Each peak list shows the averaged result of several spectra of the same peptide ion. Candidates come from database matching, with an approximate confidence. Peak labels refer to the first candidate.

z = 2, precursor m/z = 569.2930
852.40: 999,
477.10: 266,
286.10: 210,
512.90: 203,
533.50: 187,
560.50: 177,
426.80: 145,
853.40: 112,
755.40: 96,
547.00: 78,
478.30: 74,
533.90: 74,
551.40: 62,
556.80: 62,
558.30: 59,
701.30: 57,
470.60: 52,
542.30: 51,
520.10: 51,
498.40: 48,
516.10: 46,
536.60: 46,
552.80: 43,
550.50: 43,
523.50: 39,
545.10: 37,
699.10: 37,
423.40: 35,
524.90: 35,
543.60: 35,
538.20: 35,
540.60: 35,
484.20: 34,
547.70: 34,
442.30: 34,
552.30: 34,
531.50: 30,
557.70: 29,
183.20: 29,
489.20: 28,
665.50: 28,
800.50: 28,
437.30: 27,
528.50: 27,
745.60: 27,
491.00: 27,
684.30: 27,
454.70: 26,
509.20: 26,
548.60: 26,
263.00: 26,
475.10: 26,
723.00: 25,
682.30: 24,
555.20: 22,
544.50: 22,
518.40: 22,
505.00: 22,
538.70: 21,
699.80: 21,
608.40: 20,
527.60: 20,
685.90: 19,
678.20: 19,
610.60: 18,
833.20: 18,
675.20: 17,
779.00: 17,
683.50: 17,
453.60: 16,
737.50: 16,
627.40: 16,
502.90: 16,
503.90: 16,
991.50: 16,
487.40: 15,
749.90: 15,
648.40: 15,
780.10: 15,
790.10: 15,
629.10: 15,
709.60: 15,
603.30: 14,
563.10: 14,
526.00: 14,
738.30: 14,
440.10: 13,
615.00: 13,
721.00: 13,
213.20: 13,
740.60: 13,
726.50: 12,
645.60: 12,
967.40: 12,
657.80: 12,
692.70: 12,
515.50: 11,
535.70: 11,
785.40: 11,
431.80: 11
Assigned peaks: 286.10 b3, 426.80 y8++, 477.10 y9++, 509.20 b6-H2O, 560.50 p-H2O++, 755.40 y7, 852.40 y8, 853.40 y8 isotope
Ranked matches: {"AITPSGATEYK": "99%"}
Mods: none
Share of listed intensity explained: 42%
Backbone bonds with an ion: 3 of 10
Protein: Structural maintenance of chromosomes protein 1 (psm1, O94383)
Location: 106-116
Order not fixed by the main ion series: A1-I2, S5-K11

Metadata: Sample from Schizosaccharomyces pombe. Precursors were fragmented using CID. Fragments were measured at unit resolution, so match them within 0.5 m/z.